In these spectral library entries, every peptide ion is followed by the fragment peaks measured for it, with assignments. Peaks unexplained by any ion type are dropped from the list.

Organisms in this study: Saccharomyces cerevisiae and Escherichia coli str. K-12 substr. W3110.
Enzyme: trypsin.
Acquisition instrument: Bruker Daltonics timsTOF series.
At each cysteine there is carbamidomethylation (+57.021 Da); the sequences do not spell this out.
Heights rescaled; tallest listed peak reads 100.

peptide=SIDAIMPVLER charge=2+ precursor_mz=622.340
300.154 6 IDA internal
316.154 81 b3
369.178 19 b4-18
387.190 20 b4
400.222 9 y3-17
417.249 12 y3
482.259 4 b5-18
500.269 16 b5
516.314 6 y4
613.366 99 y5
744.403 100 y6
857.495 71 y7
928.521 33 y8
1043.547 88 y9
Reliability: confident, 99%

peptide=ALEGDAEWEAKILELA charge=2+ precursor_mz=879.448
469.301 25 ILEL internal
686.441 55 y6
713.857 23 b13(2+)
722.863 19 y13(2+)
834.923 26 b15(2+)
872.383 25 b8
1072.454 25 b10
1313.633 71 b12
1555.752 100 b14
Reliability: confident, 99%